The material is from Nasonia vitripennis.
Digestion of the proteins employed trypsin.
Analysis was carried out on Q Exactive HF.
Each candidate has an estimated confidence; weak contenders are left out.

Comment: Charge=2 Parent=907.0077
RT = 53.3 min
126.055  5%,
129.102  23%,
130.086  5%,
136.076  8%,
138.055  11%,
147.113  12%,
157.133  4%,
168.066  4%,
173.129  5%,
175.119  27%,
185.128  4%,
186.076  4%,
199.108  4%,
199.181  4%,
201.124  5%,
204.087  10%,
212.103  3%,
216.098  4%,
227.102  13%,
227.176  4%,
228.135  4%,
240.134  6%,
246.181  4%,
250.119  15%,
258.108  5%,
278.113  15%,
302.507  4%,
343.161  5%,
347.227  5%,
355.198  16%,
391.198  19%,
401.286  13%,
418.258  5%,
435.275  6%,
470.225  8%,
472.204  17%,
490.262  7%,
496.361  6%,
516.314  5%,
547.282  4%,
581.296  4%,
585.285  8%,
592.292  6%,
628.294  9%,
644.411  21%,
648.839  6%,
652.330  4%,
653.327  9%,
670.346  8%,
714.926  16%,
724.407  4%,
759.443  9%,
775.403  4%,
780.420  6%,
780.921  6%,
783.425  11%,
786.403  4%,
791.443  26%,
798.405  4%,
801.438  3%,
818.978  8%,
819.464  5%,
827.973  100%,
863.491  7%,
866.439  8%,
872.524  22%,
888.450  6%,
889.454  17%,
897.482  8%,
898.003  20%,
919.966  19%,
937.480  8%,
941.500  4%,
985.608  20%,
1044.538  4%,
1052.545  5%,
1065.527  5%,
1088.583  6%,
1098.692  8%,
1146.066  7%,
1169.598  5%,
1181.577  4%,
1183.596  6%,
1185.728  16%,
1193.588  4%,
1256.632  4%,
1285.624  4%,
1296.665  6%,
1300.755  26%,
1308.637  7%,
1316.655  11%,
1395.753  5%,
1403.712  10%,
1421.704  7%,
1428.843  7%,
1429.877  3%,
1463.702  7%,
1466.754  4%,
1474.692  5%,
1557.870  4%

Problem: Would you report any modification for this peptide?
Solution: No reportable modification.

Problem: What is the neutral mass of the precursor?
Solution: Neutral mass: 1812.001 Da; formula: (m/z − 1.00728) × 2.

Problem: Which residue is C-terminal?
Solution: Arginine (R).

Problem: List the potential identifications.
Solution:
  SAPEKDSLILDKDLLR, probability 99%

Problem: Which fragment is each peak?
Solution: 175.119 [y_1] | 228.135 [a_3] | 355.198 [internal PEK] | 401.286 [y_3] | 470.225 [internal PEKD] | 516.314 [y_4] | 628.294 [b_6] | 644.411 [y_5] | 670.346 [internal PEKDSL] | 714.926 [y_12++] | 759.443 [y_6] | 818.978 [y_14-H2O++] | 819.464 [y_14-NH3++] | 827.973 [y_14++] | 863.491 [y_15++] | 872.524 [y_7] | 898.003 [p-H2O++] | 941.500 [b_9] | 985.608 [y_8] | 1098.692 [y_9] | 1169.598 [b_11] | 1185.728 [y_10] | 1300.755 [y_11] | 1428.843 [y_12] | 1557.870 [y_13]
Probable co-eluting peptide: NYILDQQANVYGSAQK (2+, m/z 906.45): 147.113 [y_1] | 278.113 [b_2] | 391.198 [b_3] | 490.262 [y_5] | 653.327 [y_6] | 866.439 [y_8] | 937.480 [y_9] | 1065.527 [y_10] | 1193.588 [y_11] | 1421.704 [y_13]